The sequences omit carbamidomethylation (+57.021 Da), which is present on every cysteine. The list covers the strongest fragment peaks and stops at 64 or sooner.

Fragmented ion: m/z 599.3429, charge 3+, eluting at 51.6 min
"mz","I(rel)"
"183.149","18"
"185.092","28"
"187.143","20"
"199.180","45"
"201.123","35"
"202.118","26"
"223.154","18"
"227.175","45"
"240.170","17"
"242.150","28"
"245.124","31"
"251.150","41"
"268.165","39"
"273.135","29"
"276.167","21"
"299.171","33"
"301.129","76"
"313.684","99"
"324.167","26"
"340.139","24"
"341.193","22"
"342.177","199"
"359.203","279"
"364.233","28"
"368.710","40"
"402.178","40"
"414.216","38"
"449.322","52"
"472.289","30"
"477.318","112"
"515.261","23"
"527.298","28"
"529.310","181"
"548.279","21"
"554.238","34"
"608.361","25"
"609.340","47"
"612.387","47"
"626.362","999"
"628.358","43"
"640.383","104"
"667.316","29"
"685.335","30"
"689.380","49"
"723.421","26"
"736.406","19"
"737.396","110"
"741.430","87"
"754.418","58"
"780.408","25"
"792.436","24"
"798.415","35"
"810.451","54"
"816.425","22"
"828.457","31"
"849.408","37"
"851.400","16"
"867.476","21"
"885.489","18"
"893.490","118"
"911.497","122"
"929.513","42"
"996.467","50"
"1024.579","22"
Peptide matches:
1. LLIHYTSTLQPGIPSR, confident
Modified residues: none
Molecular formula: C82H134N22O23
Calculated monoisotopic mass: 1794.9992 Da
Error: +4.3 ppm
Bond coverage: 11 of 15
Precursor neutral mass: 1795.007 Da
Peaks accounted for:
185.09  internal PS
199.18  a2
223.15  internal IH-CO
227.18  b2
242.15  internal LQ
245.12  y2-NH3
251.15  internal IH
268.17  internal PGI
273.14  internal HY-CO
301.13  internal HY
313.68  y6 2+
341.19  y3-H2O
342.18  y3-NH3
359.20  y3
364.23  internal LIH
368.71  y7-H2O 2+
402.18  internal HYT
414.22  internal IHY
449.32  a4
472.29  y4
477.32  b4
515.26  internal IHYT
527.30  internal LIHY
529.31  y5
609.34  y6-NH3
612.39  a5
626.36  y6
640.38  b5
723.42  b6-H2O
736.41  y7-H2O
737.40  y7-NH3
741.43  b6
754.42  y7
810.45  b7-H2O
828.46  b7
911.50  b8-H2O
929.51  b8
1024.58  b9-H2O

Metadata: Digestion of the proteins employed trypsin. Note that the data were acquired on Q Exactive with HCD fragmentation.